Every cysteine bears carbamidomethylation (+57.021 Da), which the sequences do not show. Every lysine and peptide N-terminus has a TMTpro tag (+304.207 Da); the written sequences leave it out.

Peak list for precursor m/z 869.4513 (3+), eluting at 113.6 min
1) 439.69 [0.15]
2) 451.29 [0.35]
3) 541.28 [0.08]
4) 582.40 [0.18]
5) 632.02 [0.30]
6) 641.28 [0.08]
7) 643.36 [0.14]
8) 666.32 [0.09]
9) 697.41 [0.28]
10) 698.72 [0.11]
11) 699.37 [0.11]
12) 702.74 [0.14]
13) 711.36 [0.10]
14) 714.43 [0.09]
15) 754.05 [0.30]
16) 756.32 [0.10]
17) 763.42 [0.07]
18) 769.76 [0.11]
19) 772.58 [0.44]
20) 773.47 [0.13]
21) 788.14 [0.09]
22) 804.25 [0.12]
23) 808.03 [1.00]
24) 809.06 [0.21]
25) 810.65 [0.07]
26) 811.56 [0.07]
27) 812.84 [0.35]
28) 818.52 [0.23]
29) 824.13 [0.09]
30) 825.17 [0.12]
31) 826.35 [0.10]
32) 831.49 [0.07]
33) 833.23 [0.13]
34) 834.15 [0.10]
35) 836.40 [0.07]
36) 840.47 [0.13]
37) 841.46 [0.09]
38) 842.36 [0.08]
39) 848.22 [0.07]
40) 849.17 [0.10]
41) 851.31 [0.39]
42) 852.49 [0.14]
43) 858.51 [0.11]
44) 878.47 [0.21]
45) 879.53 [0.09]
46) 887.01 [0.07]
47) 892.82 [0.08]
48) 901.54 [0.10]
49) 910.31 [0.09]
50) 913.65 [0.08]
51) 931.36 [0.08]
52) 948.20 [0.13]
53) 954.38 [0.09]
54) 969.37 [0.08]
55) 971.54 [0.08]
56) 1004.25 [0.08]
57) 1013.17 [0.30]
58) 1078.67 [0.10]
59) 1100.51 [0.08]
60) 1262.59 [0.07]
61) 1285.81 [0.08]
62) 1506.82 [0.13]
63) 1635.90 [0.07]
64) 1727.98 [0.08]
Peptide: QDEPIDLFMIEIM(ox)EMK
Estimated confidence: very high
Close rivals: nothing close
Modifications: oxidation on M13
Calculated mass: 2605.3339 Da
Precursor mass error: -0.7 ppm
Intensity explained: 33%
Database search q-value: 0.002
Taxon: Homo sapiens
Residues whose order the peaks leave open: Q1-F8
Annotated peaks:
451.29: y1
582.40: y2
711.36: y3
858.51: y4
971.54: y5
1100.51: y6
1262.59: b8
632.02: b8^2
697.41: b9^2
1506.82: b10
754.05: b10^2
1635.90: b11
818.52: b11^2
1013.17: b14^2
840.47: y4-18
756.32: b4-18
1004.25: b14-18^2
1078.67: b15^2 or y15-18^2
841.46: y4-18 13C

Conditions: This one is from Homo sapiens. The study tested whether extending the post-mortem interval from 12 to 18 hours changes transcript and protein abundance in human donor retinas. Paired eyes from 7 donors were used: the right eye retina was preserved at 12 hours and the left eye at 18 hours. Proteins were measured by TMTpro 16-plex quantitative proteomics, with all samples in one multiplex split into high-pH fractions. Recorded for this sample: material: retina (macular punch inferior to fovea); mixed in multiplex: post-mortem interval 12 h and 18 h, 7 donors; fraction: high pH fraction 25% acetonitrile. The proteins were cleaved with trypsin. Spectra from Orbitrap Eclipse, fragmentation method CID. The fragment scans are low resolution (about ±0.5 m/z).